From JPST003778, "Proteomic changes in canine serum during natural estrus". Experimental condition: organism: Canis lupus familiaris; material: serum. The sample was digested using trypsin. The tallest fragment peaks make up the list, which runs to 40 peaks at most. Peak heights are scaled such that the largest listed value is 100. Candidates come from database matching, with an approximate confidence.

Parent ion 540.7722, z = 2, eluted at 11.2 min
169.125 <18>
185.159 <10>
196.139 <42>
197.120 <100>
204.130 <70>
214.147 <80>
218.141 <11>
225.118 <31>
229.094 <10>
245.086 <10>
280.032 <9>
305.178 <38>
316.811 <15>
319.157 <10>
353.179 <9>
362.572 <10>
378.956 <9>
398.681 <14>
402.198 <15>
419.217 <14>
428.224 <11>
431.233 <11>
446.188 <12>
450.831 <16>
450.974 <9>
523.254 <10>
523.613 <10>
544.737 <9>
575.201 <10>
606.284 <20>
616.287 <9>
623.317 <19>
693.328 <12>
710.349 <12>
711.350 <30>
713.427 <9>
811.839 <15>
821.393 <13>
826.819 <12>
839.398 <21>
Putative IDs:
- QIESGFNTGK: 99%
Formula: C46H73N13O17; Precursor error: +4.7 ppm; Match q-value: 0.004; Precursor neutral mass: 1079.530 Da
Fragment assignments: 305.178 y3 | 839.398 y8 | 606.284 y6-NH3 | 623.317 y6 | 402.198 y4-NH3 | 419.217 y4 | 821.393 y8-H2O | 693.328 y7-NH3 | 710.349 y7 | 353.179 b3-H2O